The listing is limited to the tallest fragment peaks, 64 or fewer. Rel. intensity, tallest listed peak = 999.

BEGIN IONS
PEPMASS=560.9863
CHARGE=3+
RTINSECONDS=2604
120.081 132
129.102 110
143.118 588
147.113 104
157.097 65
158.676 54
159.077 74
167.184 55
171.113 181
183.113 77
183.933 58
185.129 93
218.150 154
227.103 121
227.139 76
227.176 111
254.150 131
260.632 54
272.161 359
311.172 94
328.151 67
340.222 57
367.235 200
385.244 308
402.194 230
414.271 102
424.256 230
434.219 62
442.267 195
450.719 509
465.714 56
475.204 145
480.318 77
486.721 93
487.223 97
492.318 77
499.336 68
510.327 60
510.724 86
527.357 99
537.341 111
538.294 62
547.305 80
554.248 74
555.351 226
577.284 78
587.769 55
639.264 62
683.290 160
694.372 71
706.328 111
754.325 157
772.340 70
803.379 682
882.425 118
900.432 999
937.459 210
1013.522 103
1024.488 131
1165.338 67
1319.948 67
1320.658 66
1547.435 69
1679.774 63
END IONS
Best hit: GIISALLLPPETEEAK (confidence 99%)
Theoretical neutral mass: 1679.9346 Da
Precursor error: +1.5 ppm
Bonds covered: 10 of 15
Order not fixed by the main ion series: G1-I2, I3-A5, T12-E14
Assignments:
- y1, 147.113
- y2, 218.150
- y5, 577.284
- y6, 706.328
- y7, 803.379
- y7++, 402.194
- y8, 900.432
- y8++, 450.719
- y9, 1013.522
- b2, 171.113
- b5, 442.267
- b6, 555.351
- y1-H2O, 129.102
- y8-H2O, 882.425
- b5-H2O, 424.256
- b6-H2O, 537.341
- a2, 143.118
- a5, 414.271
- a6, 527.357
- int. SA, 159.077
- int. AL, 185.129
- int. PE, 227.103
- int. II, 227.176
- int. ISA-H2O, 254.150
- int. ISA, 272.161
- int. PET, 328.151
- int. IISA, 385.244
- int. PPETE, 554.248
- int. PPETEE, 683.290

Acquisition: Proteolysis was carried out with trypsin. Run on Q Exactive.